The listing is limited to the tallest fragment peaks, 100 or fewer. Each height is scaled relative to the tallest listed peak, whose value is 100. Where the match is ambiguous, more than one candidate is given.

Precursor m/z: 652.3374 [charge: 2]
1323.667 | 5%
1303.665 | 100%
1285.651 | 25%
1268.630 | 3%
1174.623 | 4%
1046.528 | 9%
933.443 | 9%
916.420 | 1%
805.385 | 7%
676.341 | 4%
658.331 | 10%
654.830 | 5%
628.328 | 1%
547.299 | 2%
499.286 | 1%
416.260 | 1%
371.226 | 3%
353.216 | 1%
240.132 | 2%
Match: EKLQEEMLQR (99%)
Chemical formula: C54H94N16O19S
Calculated mass: 1302.6602 Da
Mass error: +0.0 ppm
Cleavages seen: 7 of 9
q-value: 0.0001
Stretches of unproven order: L8-R10
Matched peaks: precursor (1303.665), y5-H2O (658.331), y7 (933.443), y8 (1046.528), y6 (805.385), y5 (676.341), y9 (1174.623), b3 (371.226), y4 (547.299), b2-H2O (240.132), b5 (628.328), y3 (416.260), b4 (499.286), b3-H2O (353.216), y7-NH3 (916.420)

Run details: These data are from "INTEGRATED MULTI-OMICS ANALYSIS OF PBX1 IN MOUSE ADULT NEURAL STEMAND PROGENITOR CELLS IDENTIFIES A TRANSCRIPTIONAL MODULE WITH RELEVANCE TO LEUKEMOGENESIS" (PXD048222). organism=Mus musculus. Proteolysis: trypsin. Spectrometer: timsTOF Pro 2. Multiply charged fragments may be listed at their singly charged m/z, since the data were charge-deconvoluted.